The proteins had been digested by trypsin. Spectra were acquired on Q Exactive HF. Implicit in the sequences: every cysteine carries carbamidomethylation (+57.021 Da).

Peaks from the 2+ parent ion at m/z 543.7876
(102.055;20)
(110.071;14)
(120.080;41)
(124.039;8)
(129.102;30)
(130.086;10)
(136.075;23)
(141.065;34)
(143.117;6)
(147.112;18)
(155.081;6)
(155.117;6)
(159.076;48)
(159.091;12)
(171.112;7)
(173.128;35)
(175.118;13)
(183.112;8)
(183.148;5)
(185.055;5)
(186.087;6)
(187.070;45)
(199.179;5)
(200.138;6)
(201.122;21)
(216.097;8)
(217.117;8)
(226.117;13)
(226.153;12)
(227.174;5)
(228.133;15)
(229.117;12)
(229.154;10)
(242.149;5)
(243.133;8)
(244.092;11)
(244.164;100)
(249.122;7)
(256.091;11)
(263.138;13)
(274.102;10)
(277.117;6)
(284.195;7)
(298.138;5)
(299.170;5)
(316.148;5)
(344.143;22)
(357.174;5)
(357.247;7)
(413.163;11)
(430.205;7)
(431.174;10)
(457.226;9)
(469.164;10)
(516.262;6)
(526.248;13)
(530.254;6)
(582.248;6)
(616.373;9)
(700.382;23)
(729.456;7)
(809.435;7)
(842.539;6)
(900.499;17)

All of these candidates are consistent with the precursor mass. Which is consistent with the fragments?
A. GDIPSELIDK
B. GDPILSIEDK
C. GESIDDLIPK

C
Matched fragment ions of the b and y series: 1 for A, 1 for B and 7 for C.

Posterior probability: 99%
Ions assigned:
y2	244.164
a2	159.076
b2	187.070
y1-H2O	129.102
y6	700.382
int. IDD	344.143
imm(E)	102.055
y1	147.112
y8	900.499
y2-H2O	226.153
b3-H2O	256.091
int. SIDD	431.174
b3	274.102
y1-NH3	130.086
int. IDDL	457.226
y3	357.247
int. SID-H2O	298.138
int. SID	316.148